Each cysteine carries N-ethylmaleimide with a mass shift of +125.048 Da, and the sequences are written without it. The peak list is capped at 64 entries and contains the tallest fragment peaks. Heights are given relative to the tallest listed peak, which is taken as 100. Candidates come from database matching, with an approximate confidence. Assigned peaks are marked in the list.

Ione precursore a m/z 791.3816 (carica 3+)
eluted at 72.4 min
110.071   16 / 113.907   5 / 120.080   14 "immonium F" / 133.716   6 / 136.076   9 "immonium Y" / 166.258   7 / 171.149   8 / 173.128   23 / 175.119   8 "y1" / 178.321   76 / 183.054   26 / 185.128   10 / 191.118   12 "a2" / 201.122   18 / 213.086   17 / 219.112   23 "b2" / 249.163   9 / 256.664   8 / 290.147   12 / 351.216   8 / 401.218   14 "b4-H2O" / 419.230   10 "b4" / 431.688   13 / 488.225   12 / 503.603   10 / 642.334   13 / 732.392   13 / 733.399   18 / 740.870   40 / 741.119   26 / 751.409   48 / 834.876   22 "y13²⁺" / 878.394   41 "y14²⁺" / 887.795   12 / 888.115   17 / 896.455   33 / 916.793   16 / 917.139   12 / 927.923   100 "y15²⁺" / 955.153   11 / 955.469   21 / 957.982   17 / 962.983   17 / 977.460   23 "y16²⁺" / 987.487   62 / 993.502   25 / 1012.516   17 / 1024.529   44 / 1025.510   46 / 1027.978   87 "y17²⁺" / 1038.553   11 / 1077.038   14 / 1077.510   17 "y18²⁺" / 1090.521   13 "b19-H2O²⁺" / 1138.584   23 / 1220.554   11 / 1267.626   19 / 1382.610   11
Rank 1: FAVTVVSPQFDDGRWEYEAR - highly likely
Modifications: none | Precursor mass error: -0.1 ppm | Intensity explained: 31% | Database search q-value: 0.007 | Source protein: Phosphomevalonate kinase (FGENESH: predicted gene_1.296, A0A0K3C7I9) | Measured neutral mass: 2371.123 Da | Stretches of unproven order: F1-A2, P8-A19

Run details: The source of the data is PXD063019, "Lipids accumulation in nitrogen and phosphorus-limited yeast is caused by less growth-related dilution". The study covers Yarrowia lipolytica and Rhodotorula toruloides. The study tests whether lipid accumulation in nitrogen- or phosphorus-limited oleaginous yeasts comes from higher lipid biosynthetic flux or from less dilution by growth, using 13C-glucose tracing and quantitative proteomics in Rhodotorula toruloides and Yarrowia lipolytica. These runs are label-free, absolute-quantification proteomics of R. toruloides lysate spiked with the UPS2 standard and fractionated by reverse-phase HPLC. Proteins were subjected to digestion with trypsin. The technique used to fragment the peptides was HCD.